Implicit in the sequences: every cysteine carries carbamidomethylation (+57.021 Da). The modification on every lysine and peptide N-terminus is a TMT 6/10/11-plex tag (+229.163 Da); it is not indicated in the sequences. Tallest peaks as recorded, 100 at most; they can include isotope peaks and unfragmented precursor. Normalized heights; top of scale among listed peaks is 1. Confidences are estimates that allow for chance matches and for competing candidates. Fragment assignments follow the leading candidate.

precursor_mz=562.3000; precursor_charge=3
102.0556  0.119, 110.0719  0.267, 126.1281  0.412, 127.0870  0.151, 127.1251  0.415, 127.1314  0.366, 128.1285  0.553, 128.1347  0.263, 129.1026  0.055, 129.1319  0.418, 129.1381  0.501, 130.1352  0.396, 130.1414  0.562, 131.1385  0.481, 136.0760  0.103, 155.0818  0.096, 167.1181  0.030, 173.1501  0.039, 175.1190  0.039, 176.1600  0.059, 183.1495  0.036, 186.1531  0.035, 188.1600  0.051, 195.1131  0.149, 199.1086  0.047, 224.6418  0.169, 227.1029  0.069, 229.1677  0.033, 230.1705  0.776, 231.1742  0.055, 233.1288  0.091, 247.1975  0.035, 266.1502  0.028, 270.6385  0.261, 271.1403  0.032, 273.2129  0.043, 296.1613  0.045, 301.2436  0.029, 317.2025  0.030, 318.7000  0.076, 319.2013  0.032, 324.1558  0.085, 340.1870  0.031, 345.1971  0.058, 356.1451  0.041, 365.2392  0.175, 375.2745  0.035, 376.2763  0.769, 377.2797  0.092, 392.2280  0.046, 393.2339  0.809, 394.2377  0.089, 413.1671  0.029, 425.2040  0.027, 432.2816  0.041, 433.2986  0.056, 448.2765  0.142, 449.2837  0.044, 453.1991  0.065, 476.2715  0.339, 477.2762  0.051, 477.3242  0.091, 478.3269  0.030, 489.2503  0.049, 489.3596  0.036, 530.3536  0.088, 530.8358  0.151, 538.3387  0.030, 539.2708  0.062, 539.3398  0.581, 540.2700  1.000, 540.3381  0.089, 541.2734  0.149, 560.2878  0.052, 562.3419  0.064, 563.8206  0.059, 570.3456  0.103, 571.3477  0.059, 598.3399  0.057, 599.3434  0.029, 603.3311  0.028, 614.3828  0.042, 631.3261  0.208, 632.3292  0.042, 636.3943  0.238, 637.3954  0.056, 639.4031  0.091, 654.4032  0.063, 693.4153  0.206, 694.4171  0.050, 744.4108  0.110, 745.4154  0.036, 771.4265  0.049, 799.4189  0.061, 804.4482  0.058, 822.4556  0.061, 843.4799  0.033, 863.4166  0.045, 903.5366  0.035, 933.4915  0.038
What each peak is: y1+ +K (376.2763) | y2+ +Y (539.3398) | y3+ +P (636.3943) | y3++ (318.7000) | y4+ +G (693.4153) | y5+ +E (822.4556) | b1+ +Y (393.2339) | b2+ +M(ox) (540.2700) | b5+ +PPE (863.4166) | y5-H2O+ (804.4482) | y6-H2O+ (933.4915) | b2-CH4SO+ (476.2715) | b5-CH4SO+ (799.4189) | a1+ (365.2392) | internal-GP-CO (127.0870) | internal-GP (155.0818) | internal-PP-CO (167.1181) | internal-PP (195.1131) | internal-PE-CO (199.1086) | internal-PE (227.1029) | internal-PPE (324.1558) | internal-PEE (356.1451) | internal-PEEG (413.1671) | internal-PPEE (453.1991) | imm. E (102.0556) | imm. Y (136.0760) | intact tag (230.1705) | reporter ion (126.1281) | reporter ion (127.1251) | reporter ion (127.1314) | reporter ion (128.1285) | reporter ion (128.1347) | reporter ion (129.1319) | reporter ion (129.1381) | reporter ion (130.1352) | reporter ion (130.1414) | reporter ion (131.1385) | intact tag 13C (231.1742) | y3++ 13C (319.2013) | y1+ 13C (377.2797) | b1+ 13C (394.2377) | b2-CH4SO+ 13C (477.2762) | y2+ 13C (540.3381) | b2+ 13C (541.2734) | y3+ 13C (637.3954) | y4+ 13C (694.4171)
Peptide: YM(ox)PPEEGPYK [probable]
Modified residues: oxidation on M2
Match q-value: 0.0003
From protein: Filamin-C (Flnc, Q8VHX6)
Measured neutral mass: 1683.878 Da

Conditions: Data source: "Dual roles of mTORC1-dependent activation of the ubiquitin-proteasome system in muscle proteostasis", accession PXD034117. The specimen is from Mus musculus. Sample conditions: material: skeletal muscle. Protein digestion was performed with trypsin. Data were collected on Q Exactive HF.